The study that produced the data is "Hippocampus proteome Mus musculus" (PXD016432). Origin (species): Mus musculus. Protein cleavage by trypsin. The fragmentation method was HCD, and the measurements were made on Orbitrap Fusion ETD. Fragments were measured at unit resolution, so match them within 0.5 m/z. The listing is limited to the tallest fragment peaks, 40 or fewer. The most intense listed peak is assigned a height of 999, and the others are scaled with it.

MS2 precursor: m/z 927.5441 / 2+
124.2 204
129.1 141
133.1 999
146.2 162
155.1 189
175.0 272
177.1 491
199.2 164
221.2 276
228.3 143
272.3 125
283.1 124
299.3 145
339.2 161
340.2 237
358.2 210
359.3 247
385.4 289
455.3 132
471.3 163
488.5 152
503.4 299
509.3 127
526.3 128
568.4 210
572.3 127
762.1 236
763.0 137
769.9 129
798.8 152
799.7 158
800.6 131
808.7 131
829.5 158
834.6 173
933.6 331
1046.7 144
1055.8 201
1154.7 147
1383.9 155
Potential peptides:
* (carb)-GLSGLTQVLLNVLTLNR (probable, 85%)
Modifications: carbamylation on the N-terminus; Calculated monoisotopic mass: 1853.0734 Da; Matched intensity: 29%; Cleavages seen: 7 of 16; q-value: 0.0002; Species: Mus musculus; Measured neutral mass: 1853.074 Da
Fragment ions: 272.3 y2-17 | 283.1 b3-18 | 340.2 b4-18 | 358.2 b4 | 385.4 y3-17 | 471.3 b5 | 503.4 y4 | 572.3 b6 | 799.7 b8 | 829.5 y7 | 1055.8 y9 | 1154.7 y10 | 1383.9 y12